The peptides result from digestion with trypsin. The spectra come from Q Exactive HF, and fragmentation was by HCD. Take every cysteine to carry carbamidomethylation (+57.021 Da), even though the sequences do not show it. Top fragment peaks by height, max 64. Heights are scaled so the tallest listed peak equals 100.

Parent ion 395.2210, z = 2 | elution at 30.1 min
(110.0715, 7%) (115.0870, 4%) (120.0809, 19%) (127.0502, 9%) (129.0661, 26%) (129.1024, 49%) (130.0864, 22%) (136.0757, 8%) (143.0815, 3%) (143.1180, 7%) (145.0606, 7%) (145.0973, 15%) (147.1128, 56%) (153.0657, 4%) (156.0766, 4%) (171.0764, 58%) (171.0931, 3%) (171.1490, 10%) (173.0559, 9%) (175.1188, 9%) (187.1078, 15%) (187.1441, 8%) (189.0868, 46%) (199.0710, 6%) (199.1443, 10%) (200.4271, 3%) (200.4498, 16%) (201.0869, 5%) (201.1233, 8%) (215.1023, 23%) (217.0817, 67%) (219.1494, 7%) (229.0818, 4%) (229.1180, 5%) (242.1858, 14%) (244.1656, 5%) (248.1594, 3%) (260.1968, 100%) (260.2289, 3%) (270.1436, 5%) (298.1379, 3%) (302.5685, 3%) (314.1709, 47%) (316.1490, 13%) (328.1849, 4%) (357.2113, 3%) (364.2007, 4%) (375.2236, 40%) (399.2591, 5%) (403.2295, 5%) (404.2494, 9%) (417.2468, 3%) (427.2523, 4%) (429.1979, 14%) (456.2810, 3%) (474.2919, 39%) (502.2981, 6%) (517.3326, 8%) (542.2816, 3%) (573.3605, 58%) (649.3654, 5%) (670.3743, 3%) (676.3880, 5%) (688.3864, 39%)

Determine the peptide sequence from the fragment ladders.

Precursor m/z 395.2210, charge 2+, neutral mass 788.427 Da.

y series from the C-terminal end, starting value H2O + H+ (19.018):
y1 147.1128: +128.0950 = K
y2 260.1968: +113.0840 = L/I
y3 375.2236: +115.0268 = D
y4 474.2919: +99.0683 = V
y5 573.3605: +99.0686 = V
y6 688.3864: +115.0259 = D
Remainder from the last y ion to MH+: 101.05 = T

Take a proton (1.007) as the start and read the b series from the N-terminus:
b2 217.0817: +216.0744 = possibly D + T, or E + S
b3 316.1490: +99.0673 = V

The peptide assignment is TDVVDLK, for which the calculated mass is 788.428 Da. Caveat: nothing in these steps tells L from I.

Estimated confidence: 99%
Fragment matches: y1 +K 147.1128, y2 +L 260.1968, y3 +D 375.2236, y4 +V 474.2919, y5 +V 573.3605, y6 +D 688.3864, b2 +TD 217.0817, b3 +V 316.1490, y1-H2O 129.1024, y1-NH3 130.0864, y2-H2O 242.1858, y3-H2O 357.2113, y4-H2O 456.2810, y6-H2O 670.3743, b2-H2O 199.0710, b3-H2O 298.1379, a2 189.0868, internal-VV-CO 171.1490, internal-DV-CO 187.1078, internal-VV 199.1443, internal-DL-CO 201.1233, internal-DV 215.1023, internal-DL 229.1180, internal-DVV 314.1709, internal-VDL 328.1849, internal-VVDL 427.2523, internal-DVVD 429.1979